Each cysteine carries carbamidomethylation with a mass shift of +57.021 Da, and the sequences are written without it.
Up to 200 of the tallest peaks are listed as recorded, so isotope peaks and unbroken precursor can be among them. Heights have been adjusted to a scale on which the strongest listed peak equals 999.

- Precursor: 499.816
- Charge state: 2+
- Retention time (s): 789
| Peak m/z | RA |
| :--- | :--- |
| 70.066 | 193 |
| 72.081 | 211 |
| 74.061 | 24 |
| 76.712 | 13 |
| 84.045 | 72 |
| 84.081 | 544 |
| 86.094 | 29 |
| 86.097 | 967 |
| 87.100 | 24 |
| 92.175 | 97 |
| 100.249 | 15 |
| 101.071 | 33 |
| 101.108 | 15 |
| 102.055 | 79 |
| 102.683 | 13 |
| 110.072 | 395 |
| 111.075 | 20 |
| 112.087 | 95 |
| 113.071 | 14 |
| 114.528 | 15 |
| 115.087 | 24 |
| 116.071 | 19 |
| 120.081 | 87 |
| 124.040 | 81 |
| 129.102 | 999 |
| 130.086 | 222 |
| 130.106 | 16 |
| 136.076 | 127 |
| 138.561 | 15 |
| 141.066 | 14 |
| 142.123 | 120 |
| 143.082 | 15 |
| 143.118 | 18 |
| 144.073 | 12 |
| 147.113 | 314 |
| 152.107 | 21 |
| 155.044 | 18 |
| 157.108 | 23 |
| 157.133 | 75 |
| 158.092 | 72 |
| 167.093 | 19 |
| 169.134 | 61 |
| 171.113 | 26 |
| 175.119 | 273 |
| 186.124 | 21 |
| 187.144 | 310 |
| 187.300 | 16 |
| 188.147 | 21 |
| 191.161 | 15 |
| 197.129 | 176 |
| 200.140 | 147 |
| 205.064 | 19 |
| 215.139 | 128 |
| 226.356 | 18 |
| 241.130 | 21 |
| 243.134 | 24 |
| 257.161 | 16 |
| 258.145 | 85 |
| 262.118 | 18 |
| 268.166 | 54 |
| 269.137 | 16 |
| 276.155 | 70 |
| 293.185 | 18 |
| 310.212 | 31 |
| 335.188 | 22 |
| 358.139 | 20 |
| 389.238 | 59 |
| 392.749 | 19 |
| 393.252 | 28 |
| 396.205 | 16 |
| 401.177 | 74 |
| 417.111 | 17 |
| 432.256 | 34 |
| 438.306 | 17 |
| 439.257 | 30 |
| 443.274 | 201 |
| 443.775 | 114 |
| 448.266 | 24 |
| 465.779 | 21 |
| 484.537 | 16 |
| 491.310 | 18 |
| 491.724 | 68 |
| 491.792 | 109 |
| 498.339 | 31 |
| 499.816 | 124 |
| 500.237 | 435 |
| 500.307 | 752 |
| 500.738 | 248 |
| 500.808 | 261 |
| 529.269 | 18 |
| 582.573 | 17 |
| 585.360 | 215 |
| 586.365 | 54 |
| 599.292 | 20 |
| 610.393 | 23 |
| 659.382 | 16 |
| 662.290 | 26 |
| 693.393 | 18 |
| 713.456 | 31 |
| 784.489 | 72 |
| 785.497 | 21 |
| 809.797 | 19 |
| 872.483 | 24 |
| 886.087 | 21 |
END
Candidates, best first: {"ITAKPVIEK": "very strong"}
Modified residues: none
Intensity explained: 57%
Cleavages seen: 7 of 8
Protein: Flagellar protein FliL (fliL, B6EJD2)
Residues: 144-152
Stretches of unproven order: P5-V6
Assignments: 147.113 is y1 | 276.155 is y2 | 389.238 is y3 | 585.360 is y5 | 293.185 is y5²⁺ | 713.456 is y6 | 784.489 is y7 | 392.749 is y7²⁺ | 443.274 is y8²⁺ | 215.139 is b2 | 610.393 is b6 | 129.102 is y1-H2O | 130.086 is y1-NH3 | 258.145 is y2-H2O | 197.129 is b2-H2O | 268.166 is b3-H2O | 187.144 is a2 | 499.816 is precursor²⁺ | 200.140 is int AK | 243.134 is int IE | 310.212 is int PVI | 438.306 is int KPVI | 439.257 is int PVIE | 70.066 is immonium P | 72.081 is immonium V | 74.061 is immonium T | 84.045 is immonium E-H2O | 84.081 is immonium K-NH3 | 86.097 is immonium L/I | 101.108 is immonium K | 102.055 is immonium E | 87.100 is immonium L/I isotope | 130.106 is y1-H2O isotope | 188.147 is a2 isotope | 443.775 is y8²⁺ isotope | 586.365 is y5 isotope | 785.497 is y7 isotope

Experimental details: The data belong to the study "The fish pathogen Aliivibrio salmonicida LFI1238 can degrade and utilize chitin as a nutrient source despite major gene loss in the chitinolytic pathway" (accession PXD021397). The sample under study is from Aliivibrio salmonicida LFI1238. The sample: strain: LFI1238; medium: minimal medium with 1% beta-chitin as sole carbon source; time: mid-exponential phase. The peptides come from proteins digested with trypsin. Fragmentation was carried out by HCD, with Q Exactive as the instrument.